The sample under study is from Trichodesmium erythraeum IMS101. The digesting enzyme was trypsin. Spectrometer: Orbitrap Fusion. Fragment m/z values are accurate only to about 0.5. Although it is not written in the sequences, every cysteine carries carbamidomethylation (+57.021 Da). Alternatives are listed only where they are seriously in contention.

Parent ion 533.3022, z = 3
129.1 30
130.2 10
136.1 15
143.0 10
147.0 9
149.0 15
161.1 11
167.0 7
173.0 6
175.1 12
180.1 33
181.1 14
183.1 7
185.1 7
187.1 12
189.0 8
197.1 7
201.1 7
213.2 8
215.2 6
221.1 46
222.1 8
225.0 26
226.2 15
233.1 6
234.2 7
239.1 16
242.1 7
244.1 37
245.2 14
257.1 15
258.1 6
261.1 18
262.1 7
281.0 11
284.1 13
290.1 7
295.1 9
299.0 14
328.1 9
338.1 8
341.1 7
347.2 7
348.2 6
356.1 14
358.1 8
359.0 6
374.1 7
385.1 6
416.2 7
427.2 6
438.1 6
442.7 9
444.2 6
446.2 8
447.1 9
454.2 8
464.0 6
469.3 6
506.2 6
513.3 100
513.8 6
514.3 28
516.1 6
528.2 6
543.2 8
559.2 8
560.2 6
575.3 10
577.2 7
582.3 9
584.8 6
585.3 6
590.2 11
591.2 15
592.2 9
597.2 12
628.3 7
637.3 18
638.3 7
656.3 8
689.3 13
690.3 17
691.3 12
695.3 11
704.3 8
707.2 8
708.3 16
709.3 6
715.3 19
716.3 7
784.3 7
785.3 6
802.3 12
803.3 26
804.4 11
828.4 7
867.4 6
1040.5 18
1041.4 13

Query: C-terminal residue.
R = arginine.

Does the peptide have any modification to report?
No.

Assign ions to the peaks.
175.1 (y1 +R); 416.2 (y3 +QL); 513.3 (y4 +P); 628.3 (y5 +D); 715.3 (y6 +S); 828.4 (y7 +L); 1040.5 (y9 +PD); 584.8 (y10^2 +K); 189.0 (b2 +ST); 328.1 (b6^2); 442.7 (b8^2 +DL); 543.2 (b10^2 +SD); 284.1 (b3-18); 637.3 (b6-18); 161.1 (a2); 716.3 (y6+i); 1041.4 (y9+i)

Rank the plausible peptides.
STLKKPDLSDPQLR
Confidence: confident, 99%

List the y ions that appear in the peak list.
y1, y3, y4, y5, y6, y7, y9 and y10.

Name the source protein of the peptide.
Cytochrome b6-f complex subunit 4 (petD, Q116S6), residues 2 to 15.

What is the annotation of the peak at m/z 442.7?
m/z 442.7 = b8^2; the first 8 residues (STLKKPDL), charge 2+.